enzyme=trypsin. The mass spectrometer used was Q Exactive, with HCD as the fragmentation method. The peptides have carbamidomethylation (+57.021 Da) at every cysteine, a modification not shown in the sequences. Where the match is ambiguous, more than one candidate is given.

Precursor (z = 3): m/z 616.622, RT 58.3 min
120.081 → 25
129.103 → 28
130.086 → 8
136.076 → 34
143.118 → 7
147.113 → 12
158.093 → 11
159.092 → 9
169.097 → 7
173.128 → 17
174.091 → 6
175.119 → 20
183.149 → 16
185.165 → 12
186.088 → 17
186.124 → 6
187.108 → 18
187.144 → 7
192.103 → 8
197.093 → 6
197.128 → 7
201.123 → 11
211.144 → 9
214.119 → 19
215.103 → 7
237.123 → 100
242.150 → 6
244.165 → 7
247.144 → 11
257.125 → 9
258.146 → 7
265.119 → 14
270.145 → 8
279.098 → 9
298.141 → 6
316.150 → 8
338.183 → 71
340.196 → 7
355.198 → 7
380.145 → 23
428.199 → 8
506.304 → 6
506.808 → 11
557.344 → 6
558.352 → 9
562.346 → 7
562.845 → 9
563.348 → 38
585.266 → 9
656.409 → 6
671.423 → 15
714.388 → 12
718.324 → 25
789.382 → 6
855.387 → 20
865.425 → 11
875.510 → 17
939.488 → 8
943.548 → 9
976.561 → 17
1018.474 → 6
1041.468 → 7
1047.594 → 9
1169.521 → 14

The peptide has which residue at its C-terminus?
Arginine, symbol R.

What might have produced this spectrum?
TYDVTVGAWHGAHDYR [99%]

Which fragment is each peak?
175.119 y1 +R | 338.183 y2 +Y | 718.324 y6 | 855.387 y7 +H | 428.199 y7²⁺ | 1041.468 y8 +W | 1169.521 y10 +GA | 585.266 y10²⁺ | 265.119 b2 +TY | 380.145 b3 +D | 158.093 y1-NH3 | 789.382 b8-H2O | 237.123 a2 | 173.128 int VT-CO | 187.108 int DV-CO | 201.123 int VT | 215.103 int DV | 258.146 int TVG | 279.098 int YD | 298.141 int DVT-H2O | 316.150 int DVT | 136.076 immonium Y | 159.092 immonium W